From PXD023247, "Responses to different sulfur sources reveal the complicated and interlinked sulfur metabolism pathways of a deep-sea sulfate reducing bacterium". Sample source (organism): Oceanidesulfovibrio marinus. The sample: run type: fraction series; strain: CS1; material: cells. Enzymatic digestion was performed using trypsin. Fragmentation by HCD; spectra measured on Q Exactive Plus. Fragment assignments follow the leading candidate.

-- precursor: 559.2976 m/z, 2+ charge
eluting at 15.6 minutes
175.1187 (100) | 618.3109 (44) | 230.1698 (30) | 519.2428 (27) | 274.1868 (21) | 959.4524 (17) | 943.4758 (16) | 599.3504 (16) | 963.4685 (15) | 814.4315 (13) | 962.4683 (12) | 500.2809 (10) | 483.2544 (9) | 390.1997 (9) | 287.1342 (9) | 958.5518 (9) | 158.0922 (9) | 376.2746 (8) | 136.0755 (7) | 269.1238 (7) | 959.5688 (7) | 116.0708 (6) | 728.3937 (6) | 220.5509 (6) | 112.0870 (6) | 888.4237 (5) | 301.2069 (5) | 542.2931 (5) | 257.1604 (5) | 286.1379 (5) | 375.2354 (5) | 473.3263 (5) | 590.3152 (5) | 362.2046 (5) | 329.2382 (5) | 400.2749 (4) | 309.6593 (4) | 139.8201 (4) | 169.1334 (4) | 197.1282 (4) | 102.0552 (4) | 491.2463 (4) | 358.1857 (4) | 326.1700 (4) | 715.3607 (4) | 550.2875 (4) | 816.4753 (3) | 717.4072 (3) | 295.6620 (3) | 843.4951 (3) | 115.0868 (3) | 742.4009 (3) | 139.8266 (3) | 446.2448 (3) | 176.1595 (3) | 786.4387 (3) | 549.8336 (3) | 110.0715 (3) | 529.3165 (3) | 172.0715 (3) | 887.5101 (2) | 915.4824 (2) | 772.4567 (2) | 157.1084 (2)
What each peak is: 102.06 imm. E; 112.09 imm. R-NH3; 157.11 y(1)-H2O; 158.09 y(1)-NH3; 169.13 internal-VP-CO; 175.12 y(1); 197.13 internal-VP; 230.17 intact tag; 287.13 y(2)-NH3; 326.17 internal-EVP; 362.20 a(1); 390.20 b(1); 483.25 y(4)-NH3; 491.25 a(2); 500.28 y(4); 519.24 b(2); 550.29 prec-H2O++; 590.32 a(3); 599.35 y(5); 618.31 b(3); 715.36 b(4); 728.39 y(6); 786.44 a(5); 814.43 b(5); 915.48 a(6); 943.48 b(6)
Candidates, best first:
1. [+229.1629]-C[+57.0215]EVPVER - near certain
Mods: a TMT 6/10/11-plex tag on the N-terminus and carbamidomethylation on C1
Monoisotopic mass: 1116.5800 Da
Precursor mass error: +0.5 ppm
Matched intensity: 62%
Bonds covered: 6 of 6
Neutral mass: 1116.581 Da